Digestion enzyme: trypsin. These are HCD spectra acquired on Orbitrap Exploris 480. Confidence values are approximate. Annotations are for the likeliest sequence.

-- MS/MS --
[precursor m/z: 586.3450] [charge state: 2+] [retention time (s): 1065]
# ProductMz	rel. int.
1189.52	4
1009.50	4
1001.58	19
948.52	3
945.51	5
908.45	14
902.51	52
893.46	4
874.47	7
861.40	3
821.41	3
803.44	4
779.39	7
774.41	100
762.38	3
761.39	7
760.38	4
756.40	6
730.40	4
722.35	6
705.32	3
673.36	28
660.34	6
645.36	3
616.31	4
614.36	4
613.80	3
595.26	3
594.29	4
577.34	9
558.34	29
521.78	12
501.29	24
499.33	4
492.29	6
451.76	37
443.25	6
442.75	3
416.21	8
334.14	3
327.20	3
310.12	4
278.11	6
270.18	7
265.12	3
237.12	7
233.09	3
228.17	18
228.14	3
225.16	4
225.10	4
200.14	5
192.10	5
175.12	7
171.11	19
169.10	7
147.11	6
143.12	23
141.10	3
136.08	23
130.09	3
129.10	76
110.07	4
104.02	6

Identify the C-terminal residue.
R, arginine.

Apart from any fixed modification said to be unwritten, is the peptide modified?
Negative.

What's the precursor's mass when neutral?
1170.675 Da, calculated as (m/z − 1.00728) × 2.

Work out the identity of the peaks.
143.12: a2
171.11: b2
175.12: y1
200.14: LN-28 internal
228.14: LN internal
228.17: VK internal
270.18: b3
327.20: LNV internal
442.75: y8-18^2+
443.25: y8-17^2+
451.76: y8^2+
492.29: y9-18^2+
499.33: b5
501.29: y9^2+
558.34: y5
577.34: precursor-18^2+
673.36: y6
756.40: y7-18
774.41: y7
902.51: y8
1001.58: y9

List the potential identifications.
1) GIVKTDGLNVR (confidence 99%)
Likely co-fragmented peptide: YTSVQDFQGK (2+), giving y1 147.11, b2 265.12, y5 594.29, y6 722.35, y7 821.41, y8 908.45, y9 1009.50